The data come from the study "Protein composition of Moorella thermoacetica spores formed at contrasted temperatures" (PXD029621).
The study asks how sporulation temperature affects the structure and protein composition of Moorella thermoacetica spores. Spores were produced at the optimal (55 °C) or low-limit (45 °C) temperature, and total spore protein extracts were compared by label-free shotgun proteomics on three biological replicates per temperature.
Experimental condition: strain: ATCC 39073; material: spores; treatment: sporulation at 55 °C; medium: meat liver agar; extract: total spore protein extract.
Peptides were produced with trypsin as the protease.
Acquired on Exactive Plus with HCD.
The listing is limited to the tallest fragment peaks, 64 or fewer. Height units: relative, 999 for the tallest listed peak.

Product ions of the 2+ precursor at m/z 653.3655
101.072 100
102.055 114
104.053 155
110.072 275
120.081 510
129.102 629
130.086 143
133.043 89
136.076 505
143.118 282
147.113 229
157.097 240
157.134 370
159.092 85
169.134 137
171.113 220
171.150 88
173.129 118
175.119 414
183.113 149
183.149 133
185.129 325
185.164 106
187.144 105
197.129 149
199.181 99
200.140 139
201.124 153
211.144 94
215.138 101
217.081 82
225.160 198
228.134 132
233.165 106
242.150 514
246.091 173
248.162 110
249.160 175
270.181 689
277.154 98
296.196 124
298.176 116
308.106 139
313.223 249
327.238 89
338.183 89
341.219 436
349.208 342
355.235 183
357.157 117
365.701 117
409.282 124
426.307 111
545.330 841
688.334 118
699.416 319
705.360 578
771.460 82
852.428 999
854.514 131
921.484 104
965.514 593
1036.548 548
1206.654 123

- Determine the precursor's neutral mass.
  1304.716 Da = 2 × (m/z − 1.00728).

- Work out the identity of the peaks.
  imm. F (120.081), a2+ (129.102), y1-NH3+ (130.086), imm. C(cam) (133.043), internal-GL-CO (143.118), y1+ (147.113), b2+ (157.097), internal-LA-CO (157.134), internal-PV-CO (169.134), internal-GL (171.113), internal-VT-CO (173.129), internal-VT-H2O (183.113), internal-LA (185.129), internal-PV (197.129), internal-VT (201.124), internal-GLA (242.150), y2+ (248.162), b3+ (270.181), internal-PVT (298.176), internal-FC(+57.02) (308.106), a4+ (313.223), b4+ (341.219), y3+ (349.208), internal-GLAL (355.235), internal-C(+57.02)PV (357.157), y5+ (545.330), y6-NH3+ (688.334), y6+ (705.360), y7+ (852.428), y8+ (965.514), y9+ (1036.548), y11+ (1206.654)

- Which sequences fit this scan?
  VGLALFC(+57.02)PVTTK (99%)